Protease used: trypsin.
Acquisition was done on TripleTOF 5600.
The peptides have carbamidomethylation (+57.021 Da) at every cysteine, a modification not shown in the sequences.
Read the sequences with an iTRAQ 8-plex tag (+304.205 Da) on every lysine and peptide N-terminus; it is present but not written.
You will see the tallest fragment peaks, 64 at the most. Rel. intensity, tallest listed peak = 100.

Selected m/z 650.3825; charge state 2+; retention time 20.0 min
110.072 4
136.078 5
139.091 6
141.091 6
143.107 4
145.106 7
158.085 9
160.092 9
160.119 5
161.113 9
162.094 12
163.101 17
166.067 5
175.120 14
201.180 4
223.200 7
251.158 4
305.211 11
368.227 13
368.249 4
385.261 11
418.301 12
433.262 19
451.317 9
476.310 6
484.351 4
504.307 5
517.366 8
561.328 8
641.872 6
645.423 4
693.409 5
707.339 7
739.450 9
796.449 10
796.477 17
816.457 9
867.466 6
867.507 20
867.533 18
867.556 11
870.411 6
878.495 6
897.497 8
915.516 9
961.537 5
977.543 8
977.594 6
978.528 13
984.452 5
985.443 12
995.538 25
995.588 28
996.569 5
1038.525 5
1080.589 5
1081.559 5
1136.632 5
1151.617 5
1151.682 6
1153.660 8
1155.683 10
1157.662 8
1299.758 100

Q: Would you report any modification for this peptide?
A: None to report.

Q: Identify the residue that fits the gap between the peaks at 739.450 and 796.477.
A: A residue mass of 57.021, that of glycine (G), matches the observed gap of 57.027.

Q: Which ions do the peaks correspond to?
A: b8-NH3 (995.538), y9 (867.507), y8 (796.477), y1 (175.120), y3-NH3 (368.227), y3 (385.261), b6 (816.457), y7 (739.450), b7 (915.516), b7-H2O (897.497), b3 (561.328), a2 (476.310), precursor-NH3^2 (641.872), b2 (504.307)

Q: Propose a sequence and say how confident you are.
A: QAGPASVPLR
Posterior probability: 99%